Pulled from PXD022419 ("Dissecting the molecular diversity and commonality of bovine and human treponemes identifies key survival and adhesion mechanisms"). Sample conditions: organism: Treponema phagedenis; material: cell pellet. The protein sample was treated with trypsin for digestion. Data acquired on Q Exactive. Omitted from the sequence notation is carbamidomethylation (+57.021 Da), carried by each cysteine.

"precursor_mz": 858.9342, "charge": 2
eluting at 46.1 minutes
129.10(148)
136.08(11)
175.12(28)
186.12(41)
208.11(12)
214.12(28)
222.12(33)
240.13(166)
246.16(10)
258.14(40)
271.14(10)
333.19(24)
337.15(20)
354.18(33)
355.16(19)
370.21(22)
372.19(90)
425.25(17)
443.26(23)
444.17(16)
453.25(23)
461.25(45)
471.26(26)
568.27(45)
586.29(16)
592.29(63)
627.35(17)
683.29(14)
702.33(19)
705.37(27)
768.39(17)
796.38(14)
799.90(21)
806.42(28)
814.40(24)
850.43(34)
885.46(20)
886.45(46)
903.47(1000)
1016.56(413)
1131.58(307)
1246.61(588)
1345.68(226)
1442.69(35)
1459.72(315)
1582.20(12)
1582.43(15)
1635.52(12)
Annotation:
ion	m/z
y1	175.12
y2	246.16
y3	333.19
y4	461.25
y5	592.29
y6	705.37
y7	806.42
y8	903.47
y9	1016.56
y10	1131.58
y11	1246.61
y12	1345.68
y13	1459.72
b2	258.14
b3	372.19
b4	471.26
b5	586.29
b7	814.40
y8-H2O	885.46
y8-NH3	886.45
y13-NH3	1442.69
b2-H2O	240.13
b3-H2O	354.18
b3-NH3	355.16
b4-H2O	453.25
b5-H2O	568.27
b6-H2O	683.29
b7-H2O	796.38
a4	443.26
precursor-NH3^2+	850.43
int(NV-CO)	186.12
int(NV)	214.12
int(NVDD)	444.17
Peptide candidates:
1. EKNVDDLPTLMQSAR (almost certain, 99%)
Calculated monoisotopic mass: 1715.8512 Da; Matched intensity: 91%; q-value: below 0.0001; Protein: Pyridine nucleotide-disulfide oxidoreductase (FUT82_17000, A0A0B7GSM5); Position in protein: 746-760; Observed mass: 1715.854 Da; Stretches of unproven order: E1-K2